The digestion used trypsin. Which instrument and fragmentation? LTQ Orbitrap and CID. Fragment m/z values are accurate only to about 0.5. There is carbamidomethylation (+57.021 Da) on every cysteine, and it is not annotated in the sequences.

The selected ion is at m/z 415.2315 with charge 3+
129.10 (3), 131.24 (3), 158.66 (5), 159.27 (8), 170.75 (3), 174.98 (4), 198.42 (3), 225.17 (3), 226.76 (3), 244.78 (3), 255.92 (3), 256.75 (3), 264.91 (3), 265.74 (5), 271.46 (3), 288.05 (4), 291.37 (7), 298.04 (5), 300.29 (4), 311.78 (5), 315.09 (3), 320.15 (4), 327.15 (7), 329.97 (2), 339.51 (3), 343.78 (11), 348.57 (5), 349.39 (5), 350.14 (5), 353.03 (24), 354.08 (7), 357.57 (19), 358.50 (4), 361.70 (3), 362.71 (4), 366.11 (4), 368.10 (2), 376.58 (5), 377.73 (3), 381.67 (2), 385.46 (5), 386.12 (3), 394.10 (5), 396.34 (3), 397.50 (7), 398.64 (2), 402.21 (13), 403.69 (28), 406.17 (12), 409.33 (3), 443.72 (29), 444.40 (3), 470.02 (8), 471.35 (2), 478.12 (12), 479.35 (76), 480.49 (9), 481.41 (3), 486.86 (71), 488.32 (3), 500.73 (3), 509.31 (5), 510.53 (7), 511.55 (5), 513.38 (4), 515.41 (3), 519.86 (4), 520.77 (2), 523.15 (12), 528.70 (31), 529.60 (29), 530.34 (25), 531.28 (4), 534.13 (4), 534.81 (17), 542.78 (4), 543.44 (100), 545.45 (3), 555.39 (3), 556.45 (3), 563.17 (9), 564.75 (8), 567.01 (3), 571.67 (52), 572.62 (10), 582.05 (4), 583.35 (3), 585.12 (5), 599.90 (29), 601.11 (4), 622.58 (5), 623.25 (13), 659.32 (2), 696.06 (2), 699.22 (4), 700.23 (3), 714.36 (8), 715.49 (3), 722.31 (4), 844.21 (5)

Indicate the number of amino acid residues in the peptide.
Residues: 11.

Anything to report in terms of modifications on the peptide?
Nope.

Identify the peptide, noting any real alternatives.
#1 TGIKQGEQNIR [0.99]

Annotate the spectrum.
357.57 b(7)^2+; 402.21 y(3); 486.86 y(8)^2+; 530.34 y(4); 531.28 y(4) 13C; 543.44 y(9)^2+; 571.67 y(10)^2+; 659.32 y(5); 714.36 b(7); 715.49 b(7) 13C

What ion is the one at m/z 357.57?
The peak at m/z 357.57 belongs to b(7)^2+, i.e. the first 7 residues (TGIKQGE), charge 2+.

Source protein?
Endonuclease MutS2 (mutS2, A0A2T5IKL5), residues 159 to 169.

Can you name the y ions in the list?
y3, y4, y5, y8, y9 and y10.

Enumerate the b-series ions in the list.
b7.